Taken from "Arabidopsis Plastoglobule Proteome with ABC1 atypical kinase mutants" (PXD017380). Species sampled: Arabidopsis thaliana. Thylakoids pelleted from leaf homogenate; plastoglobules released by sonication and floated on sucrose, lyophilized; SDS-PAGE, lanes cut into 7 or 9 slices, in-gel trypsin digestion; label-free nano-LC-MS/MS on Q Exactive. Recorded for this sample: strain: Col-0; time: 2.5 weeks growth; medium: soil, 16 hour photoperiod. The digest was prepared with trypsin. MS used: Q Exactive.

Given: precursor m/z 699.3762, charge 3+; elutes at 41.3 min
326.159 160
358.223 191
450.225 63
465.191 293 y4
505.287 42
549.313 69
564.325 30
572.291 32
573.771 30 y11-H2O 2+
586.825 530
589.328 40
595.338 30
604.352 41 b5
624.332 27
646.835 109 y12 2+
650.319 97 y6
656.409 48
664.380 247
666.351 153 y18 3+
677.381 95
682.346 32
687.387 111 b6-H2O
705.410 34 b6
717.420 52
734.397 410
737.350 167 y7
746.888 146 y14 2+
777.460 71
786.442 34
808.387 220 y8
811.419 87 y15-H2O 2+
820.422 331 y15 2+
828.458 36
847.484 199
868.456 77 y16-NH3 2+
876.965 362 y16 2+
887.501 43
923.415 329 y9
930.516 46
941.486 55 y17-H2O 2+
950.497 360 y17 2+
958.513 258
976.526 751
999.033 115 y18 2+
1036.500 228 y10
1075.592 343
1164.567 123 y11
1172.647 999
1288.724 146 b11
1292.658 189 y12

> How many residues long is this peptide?
Its length is 19 residues.

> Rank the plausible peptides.
VPFLFTVKQLDASGKPDSF
Reliability: 0.99